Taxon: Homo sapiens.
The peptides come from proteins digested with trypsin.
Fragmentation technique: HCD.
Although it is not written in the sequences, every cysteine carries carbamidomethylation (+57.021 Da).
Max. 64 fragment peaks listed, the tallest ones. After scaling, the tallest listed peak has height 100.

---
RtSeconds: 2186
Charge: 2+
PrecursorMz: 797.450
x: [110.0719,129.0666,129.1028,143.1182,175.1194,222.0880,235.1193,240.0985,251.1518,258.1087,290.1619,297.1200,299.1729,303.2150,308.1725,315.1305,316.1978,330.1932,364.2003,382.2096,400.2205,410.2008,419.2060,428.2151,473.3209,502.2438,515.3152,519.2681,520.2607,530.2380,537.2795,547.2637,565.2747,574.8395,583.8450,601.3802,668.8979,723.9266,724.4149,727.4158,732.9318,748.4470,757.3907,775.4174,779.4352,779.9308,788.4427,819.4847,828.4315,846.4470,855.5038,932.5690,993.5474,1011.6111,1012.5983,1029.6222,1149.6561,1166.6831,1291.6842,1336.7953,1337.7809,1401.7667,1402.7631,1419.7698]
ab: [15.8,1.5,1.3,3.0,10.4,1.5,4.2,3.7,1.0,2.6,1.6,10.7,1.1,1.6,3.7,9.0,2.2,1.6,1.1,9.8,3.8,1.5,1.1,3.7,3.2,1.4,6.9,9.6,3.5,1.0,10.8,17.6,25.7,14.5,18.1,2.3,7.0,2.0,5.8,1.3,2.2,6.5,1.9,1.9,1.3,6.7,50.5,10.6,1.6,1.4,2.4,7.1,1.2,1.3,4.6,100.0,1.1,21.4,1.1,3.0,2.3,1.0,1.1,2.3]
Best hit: EQGIHPLAFQGLKR - very strong, 99%
PTMs: none; Calculated monoisotopic mass: 1592.8787 Da; Cleavages seen: 12 of 13; Protein: Podocan (PODN, Q7Z5L7); Order taken from the database: G11-L12
Assigned peaks: immonium H 110.0719 | y1 175.1194 | internal-HP 235.1193 | b2-H2O 240.0985 | internal-IH 251.1518 | b2 258.1087 | b3-H2O 297.1200 | internal-QGI 299.1729 | y2 303.2150 | internal-GIH 308.1725 | b3 315.1305 | a4 400.2205 | b4-H2O 410.2008 | b4 428.2151 | y4 473.3209 | y9++ 515.3152 | a5 537.2795 | b5-H2O 547.2637 | b5 565.2747 | y10++ 583.8450 | y5 601.3802 | y12++ 668.8979 | y13-NH3++ 724.4149 | y13++ 732.9318 | y6 748.4470 | b7 775.4174 | precursor-H2O++ 788.4427 | y7 819.4847 | b8-H2O 828.4315 | b8 846.4470 | y8 932.5690 | y9-NH3 1012.5983 | y9 1029.6222 | y10-NH3 1149.6561 | y10 1166.6831 | b12 1291.6842 | y12 1336.7953 | b13-H2O 1401.7667 | b13-NH3 1402.7631 | b13 1419.7698